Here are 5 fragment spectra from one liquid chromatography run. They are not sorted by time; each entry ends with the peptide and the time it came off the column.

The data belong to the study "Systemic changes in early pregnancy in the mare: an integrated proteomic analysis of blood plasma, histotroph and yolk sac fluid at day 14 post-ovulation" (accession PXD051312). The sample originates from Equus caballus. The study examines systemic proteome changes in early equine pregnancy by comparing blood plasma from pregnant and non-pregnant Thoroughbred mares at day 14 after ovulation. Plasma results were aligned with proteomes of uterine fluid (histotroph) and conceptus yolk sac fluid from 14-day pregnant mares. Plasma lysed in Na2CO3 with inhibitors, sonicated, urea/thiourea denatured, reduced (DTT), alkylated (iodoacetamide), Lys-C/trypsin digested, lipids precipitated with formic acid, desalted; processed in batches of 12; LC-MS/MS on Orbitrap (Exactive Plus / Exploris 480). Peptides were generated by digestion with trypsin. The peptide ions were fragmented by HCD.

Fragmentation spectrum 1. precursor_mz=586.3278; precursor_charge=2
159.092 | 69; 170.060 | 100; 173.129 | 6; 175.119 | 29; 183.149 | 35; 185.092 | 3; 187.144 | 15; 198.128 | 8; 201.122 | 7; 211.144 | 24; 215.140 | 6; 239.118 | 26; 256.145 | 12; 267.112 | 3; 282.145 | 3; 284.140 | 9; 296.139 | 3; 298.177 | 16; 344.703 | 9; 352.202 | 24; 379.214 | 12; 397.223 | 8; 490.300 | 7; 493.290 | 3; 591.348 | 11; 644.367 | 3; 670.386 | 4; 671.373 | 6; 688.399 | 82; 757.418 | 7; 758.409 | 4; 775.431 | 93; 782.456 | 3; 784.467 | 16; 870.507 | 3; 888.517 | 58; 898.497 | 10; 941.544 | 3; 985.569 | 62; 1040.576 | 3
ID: WPLSPTTTLR
Reliability: 0.99
Peak identities:
159.092 | 69 = W immonium; 170.060 | 100 = ?; 173.129 | 6 = internal LS-CO; 175.119 | 29 = y1+; 183.149 | 35 = internal PL-CO; 185.092 | 3 = internal SP; 187.144 | 15 = internal TL-CO; 198.128 | 8 = ?; 201.122 | 7 = internal LS; 211.144 | 24 = internal PL; 215.140 | 6 = internal TL; 239.118 | 26 = ?; 256.145 | 12 = a2+; 267.112 | 3 = ?; 282.145 | 3 = ?; 284.140 | 9 = b2+; 296.139 | 3 = ?; 298.177 | 16 = internal PLS; 344.703 | 9 = y6++; 352.202 | 24 = ?; 379.214 | 12 = b3-H2O+; 397.223 | 8 = b3+; 490.300 | 7 = y4+; 493.290 | 3 = y9++; 591.348 | 11 = y5+; 644.367 | 3 = ?; 670.386 | 4 = y6-H2O+; 671.373 | 6 = y6-NH3+; 688.399 | 82 = y6+; 757.418 | 7 = y7-H2O+; 758.409 | 4 = y7-NH3+; 775.431 | 93 = y7+; 782.456 | 3 = ?; 784.467 | 16 = ?; 870.507 | 3 = y8-H2O+; 888.517 | 58 = y8+; 898.497 | 10 = ?; 941.544 | 3 = ?; 985.569 | 62 = y9+; 1040.576 | 3 = ?
RT: 75.4 min

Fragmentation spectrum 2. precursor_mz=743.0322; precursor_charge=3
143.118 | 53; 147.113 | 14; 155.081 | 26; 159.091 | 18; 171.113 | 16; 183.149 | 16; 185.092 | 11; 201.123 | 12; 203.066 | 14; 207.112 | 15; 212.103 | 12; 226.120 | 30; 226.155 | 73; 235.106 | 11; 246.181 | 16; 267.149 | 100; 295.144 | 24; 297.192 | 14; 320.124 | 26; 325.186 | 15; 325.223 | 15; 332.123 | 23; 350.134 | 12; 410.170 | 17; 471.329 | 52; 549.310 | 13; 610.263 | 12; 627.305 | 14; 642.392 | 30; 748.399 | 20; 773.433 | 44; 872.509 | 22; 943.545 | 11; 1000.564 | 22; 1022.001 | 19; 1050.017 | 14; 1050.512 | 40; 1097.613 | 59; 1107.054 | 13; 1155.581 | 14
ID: FFDSFGDLSNPGAVMGNPKVK
Reliability: 0.99
Peak identities:
143.118 | 53 = internal AV-CO; 147.113 | 14 = y1+; 155.081 | 26 = internal PG; 159.091 | 18 = ?; 171.113 | 16 = internal AV; 183.149 | 16 = ?; 185.092 | 11 = ?; 201.123 | 12 = internal LS; 203.066 | 14 = internal DS; 207.112 | 15 = internal SF-CO; 212.103 | 12 = internal NP; 226.120 | 30 = internal PGA; 226.155 | 73 = internal PK; 235.106 | 11 = internal SF; 246.181 | 16 = y2+; 267.149 | 100 = a2+; 295.144 | 24 = b2+; 297.192 | 14 = ?; 320.124 | 26 = internal FGD; 325.186 | 15 = internal PGAV; 325.223 | 15 = internal PKV; 332.123 | 23 = internal FDS-H2O; 350.134 | 12 = internal FDS; 410.170 | 17 = b3+; 471.329 | 52 = y4+; 549.310 | 13 = y11++; 610.263 | 12 = ?; 627.305 | 14 = ?; 642.392 | 30 = y6+; 748.399 | 20 = ?; 773.433 | 44 = y7+; 872.509 | 22 = y8+; 943.545 | 11 = y9+; 1000.564 | 22 = y10+; 1022.001 | 19 = ?; 1050.017 | 14 = ?; 1050.512 | 40 = ?; 1097.613 | 59 = y11+; 1107.054 | 13 = ?; 1155.581 | 14 = ?
RT: 93.5 min

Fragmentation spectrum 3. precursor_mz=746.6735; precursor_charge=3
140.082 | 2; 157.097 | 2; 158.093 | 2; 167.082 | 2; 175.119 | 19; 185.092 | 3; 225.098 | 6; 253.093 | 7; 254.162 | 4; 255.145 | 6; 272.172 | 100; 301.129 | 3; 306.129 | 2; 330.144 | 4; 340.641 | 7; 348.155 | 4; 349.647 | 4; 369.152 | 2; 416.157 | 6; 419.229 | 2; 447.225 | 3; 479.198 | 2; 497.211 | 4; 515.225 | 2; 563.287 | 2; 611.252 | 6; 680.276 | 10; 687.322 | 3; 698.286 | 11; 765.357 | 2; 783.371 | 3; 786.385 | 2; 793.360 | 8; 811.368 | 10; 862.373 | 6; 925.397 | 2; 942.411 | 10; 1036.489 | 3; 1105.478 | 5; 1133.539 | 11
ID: HSGSQNSIMYPSYVYHDPR
Reliability: 0.99
Peak identities:
140.082 | 2 = ?; 157.097 | 2 = internal PS-CO; 158.093 | 2 = y1-NH3+; 167.082 | 2 = internal PS-H2O; 175.119 | 19 = y1+; 185.092 | 3 = internal PS; 225.098 | 6 = b2+; 253.093 | 7 = internal HD; 254.162 | 4 = y2-H2O+; 255.145 | 6 = y2-NH3+; 272.172 | 100 = y2+; 301.129 | 3 = internal YH; 306.129 | 2 = b6++; 330.144 | 4 = internal YPS-H2O; 340.641 | 7 = b7-H2O++; 348.155 | 4 = internal YPS; 349.647 | 4 = b7++; 369.152 | 2 = b4+; 416.157 | 6 = internal YHD; 419.229 | 2 = ?; 447.225 | 3 = internal PSYV; 479.198 | 2 = b5-H2O+; 497.211 | 4 = b5+; 515.225 | 2 = internal VYHD; 563.287 | 2 = ?; 611.252 | 6 = b6+; 680.276 | 10 = b7-H2O+; 687.322 | 3 = y5+; 698.286 | 11 = b7+; 765.357 | 2 = ?; 783.371 | 3 = a8+; 786.385 | 2 = y6+; 793.360 | 8 = b8-H2O+; 811.368 | 10 = b8+; 862.373 | 6 = ?; 925.397 | 2 = ?; 942.411 | 10 = b9+; 1036.489 | 3 = y8+; 1105.478 | 5 = b10+; 1133.539 | 11 = y9+
RT: 56.9 min

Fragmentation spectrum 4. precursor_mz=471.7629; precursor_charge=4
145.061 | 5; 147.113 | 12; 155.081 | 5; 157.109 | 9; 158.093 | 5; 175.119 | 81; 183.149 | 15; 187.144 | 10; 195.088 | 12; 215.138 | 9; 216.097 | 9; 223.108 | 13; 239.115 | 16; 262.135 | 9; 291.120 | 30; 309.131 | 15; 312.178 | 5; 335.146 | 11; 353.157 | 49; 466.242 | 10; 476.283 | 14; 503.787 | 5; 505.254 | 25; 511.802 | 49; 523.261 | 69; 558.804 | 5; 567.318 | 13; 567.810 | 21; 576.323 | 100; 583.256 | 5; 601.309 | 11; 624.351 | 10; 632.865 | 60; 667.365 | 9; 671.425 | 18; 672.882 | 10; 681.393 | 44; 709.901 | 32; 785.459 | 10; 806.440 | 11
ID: HTNLGPLEAKRQNLHR
Reliability: 0.99
Peak identities:
145.061 | 5 = ?; 147.113 | 12 = ?; 155.081 | 5 = internal GP; 157.109 | 9 = y1-H2O+; 158.093 | 5 = y1-NH3+; 175.119 | 81 = y1+; 183.149 | 15 = ?; 187.144 | 10 = ?; 195.088 | 12 = ?; 215.138 | 9 = ?; 216.097 | 9 = internal TN; 223.108 | 13 = ?; 239.115 | 16 = b2+; 262.135 | 9 = b5++; 291.120 | 30 = ?; 309.131 | 15 = ?; 312.178 | 5 = y2+; 335.146 | 11 = b3-H2O+; 353.157 | 49 = b3+; 466.242 | 10 = b4+; 476.283 | 14 = y7++; 503.787 | 5 = ?; 505.254 | 25 = b5-H2O+; 511.802 | 49 = y8++; 523.261 | 69 = b5+; 558.804 | 5 = ?; 567.318 | 13 = y9-H2O++; 567.810 | 21 = y9-NH3++; 576.323 | 100 = y9++; 583.256 | 5 = ?; 601.309 | 11 = ?; 624.351 | 10 = y10-NH3++; 632.865 | 60 = y10++; 667.365 | 9 = y5+; 671.425 | 18 = ?; 672.882 | 10 = y11-NH3++; 681.393 | 44 = y11++; 709.901 | 32 = y12++; 785.459 | 10 = ?; 806.440 | 11 = y6-NH3+
RT: 37.0 min

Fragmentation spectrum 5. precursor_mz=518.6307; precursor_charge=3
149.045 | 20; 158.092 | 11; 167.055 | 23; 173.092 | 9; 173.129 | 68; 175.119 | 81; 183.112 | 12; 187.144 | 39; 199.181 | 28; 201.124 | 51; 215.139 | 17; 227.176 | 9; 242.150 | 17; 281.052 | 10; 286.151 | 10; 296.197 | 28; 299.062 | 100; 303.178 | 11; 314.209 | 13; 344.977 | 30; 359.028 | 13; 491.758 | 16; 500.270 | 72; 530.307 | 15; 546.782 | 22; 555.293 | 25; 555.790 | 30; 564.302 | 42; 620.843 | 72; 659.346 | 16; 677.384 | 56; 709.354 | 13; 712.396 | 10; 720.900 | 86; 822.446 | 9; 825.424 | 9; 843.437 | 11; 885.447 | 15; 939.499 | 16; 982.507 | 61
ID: LSLIQPSREQVQR
Reliability: 0.99
Peak identities:
149.045 | 20 = ?; 158.092 | 11 = y1-NH3+; 167.055 | 23 = ?; 173.092 | 9 = ?; 173.129 | 68 = a2+; 175.119 | 81 = y1+; 183.112 | 12 = b2-H2O+; 187.144 | 39 = ?; 199.181 | 28 = internal LI-CO; 201.124 | 51 = b2+; 215.139 | 17 = ?; 227.176 | 9 = internal LI; 242.150 | 17 = internal IQ; 281.052 | 10 = ?; 286.151 | 10 = y2-NH3+; 296.197 | 28 = b3-H2O+; 299.062 | 100 = ?; 303.178 | 11 = y2+; 314.209 | 13 = b3+; 344.977 | 30 = ?; 359.028 | 13 = ?; 491.758 | 16 = y8-NH3++; 500.270 | 72 = y8++; 530.307 | 15 = y4+; 546.782 | 22 = ?; 555.293 | 25 = y9-H2O++; 555.790 | 30 = y9-NH3++; 564.302 | 42 = y9++; 620.843 | 72 = y10++; 659.346 | 16 = y5+; 677.384 | 56 = y11++; 709.354 | 13 = ?; 712.396 | 10 = ?; 720.900 | 86 = y12++; 822.446 | 9 = ?; 825.424 | 9 = ?; 843.437 | 11 = ?; 885.447 | 15 = y7-NH3+; 939.499 | 16 = ?; 982.507 | 61 = y8-NH3+
RT: 50.9 min